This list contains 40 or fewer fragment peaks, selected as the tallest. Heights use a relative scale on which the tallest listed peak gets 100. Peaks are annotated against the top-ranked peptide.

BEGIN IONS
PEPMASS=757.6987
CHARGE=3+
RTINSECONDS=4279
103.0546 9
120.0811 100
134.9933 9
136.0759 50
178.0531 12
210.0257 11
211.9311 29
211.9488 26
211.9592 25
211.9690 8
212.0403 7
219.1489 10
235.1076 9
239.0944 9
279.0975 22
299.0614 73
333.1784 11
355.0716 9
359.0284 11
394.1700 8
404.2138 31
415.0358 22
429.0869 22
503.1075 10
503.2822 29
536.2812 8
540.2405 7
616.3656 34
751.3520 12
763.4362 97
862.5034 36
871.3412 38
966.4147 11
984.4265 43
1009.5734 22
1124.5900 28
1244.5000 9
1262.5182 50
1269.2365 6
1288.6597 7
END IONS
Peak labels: 333.1784 y3 +GEK; 404.2138 y4 +A; 503.2822 y5 +V; 616.3656 y6 +I; 763.4362 y7 +F; 862.5034 y8 +V; 1009.5734 y9 +F; 1124.5900 y10 +D; 540.2405 b6; 871.3412 b9 +SED; 984.4265 b10 +L; 1262.5182 b12 +YD; 394.1700 b5-NH3; 966.4147 b10-H2O; 1244.5000 b12-H2O; 279.0975 internal-YD; 120.0811 F immonium; 136.0759 Y immonium
What it could be: {"QGPGAESEDLYDFVFIVAGEK": "99%"}
Elemental formula: C103H151N23O35
Monoisotopic mass: 2270.0743 Da
Mass error: -0.0 ppm
Share of listed intensity explained: 64%
Backbone bonds with an ion: 11 of 20
Protein: Leucine-rich repeat-containing protein 41 (LRRC41, Q15345)
Position in protein: 404-424
Precursor neutral mass: 2270.074 Da

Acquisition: The sample was sourced from Homo sapiens. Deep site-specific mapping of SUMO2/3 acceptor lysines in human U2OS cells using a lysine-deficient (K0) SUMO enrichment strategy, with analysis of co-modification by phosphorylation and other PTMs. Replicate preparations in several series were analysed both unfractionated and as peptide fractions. The proteins had been digested by trypsin. The experiment used HCD for fragmentation.